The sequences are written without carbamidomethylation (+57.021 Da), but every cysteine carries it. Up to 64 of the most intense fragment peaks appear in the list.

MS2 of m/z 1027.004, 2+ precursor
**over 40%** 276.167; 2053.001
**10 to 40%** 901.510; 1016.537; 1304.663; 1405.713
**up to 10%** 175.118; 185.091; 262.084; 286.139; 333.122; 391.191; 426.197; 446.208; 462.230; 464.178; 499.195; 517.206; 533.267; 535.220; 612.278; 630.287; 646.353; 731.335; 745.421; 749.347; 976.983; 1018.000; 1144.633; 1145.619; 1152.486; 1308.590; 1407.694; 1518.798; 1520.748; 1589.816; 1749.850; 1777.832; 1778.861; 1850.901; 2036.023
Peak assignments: {"y1 +R": 175.118, "y2 +T": 276.167, "y3 +D": 391.191, "y4 +A": 462.230, "y5 +A": 533.267, "y6 +L": 646.353, "y7 +V": 745.421, "y9 +GV": 901.510, "y10 +D": 1016.537, "y11 +K": 1144.633, "y12 +C": 1304.663, "y13 +T": 1405.713, "y14 +L": 1518.798, "y15 +A": 1589.816, "y16 +C": 1749.850, "y17 +T": 1850.901, "b4": 464.178, "b5 +A": 535.220, "b7 +LT": 749.347, "b10 +CKD": 1152.486, "b12 +GV": 1308.590, "b14 +VL": 1520.748, "b17 +AAD": 1777.832, "b2-H2O": 185.091, "b3-H2O": 286.139, "b5-H2O": 517.206, "b6-H2O": 630.287, "b7-H2O": 731.335, "p-H2O 2+": 1018.000, "p": 2053.001, "int(TC)": 262.084, "int(TCA)": 333.122, "int(TCAL)": 446.208}
Assignment: TTTCALTCKDGVVLAADTR
Match confidence: very high
Molecular formula: C83H145N25O31S2 | Calculated mass: 2051.9980 Da | Bond coverage: 16 of 18 | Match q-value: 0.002 | Protein match: Proteasome subunit beta (psmB2, A0A060HI51) | Residues: 20-38 | Neutral mass: 2051.993 Da | Termini: one end was not made by the enzyme | Stretches of unproven order: G11-V12

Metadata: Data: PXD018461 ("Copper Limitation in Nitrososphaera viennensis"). Sample species: Nitrososphaera viennensis EN76. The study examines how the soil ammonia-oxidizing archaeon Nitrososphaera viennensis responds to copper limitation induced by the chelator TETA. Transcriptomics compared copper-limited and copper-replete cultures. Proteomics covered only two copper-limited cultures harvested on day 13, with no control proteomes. Experimental condition: strain: EN76; material: cells; treatment: copper limitation (TETA chelator); time: 13 days; extract: TRIzol protein extract. Protease used: trypsin. Note that the instrument was Q Exactive Plus. Fragment m/z values are singly charged equivalents where a charge could be assigned, and as recorded otherwise.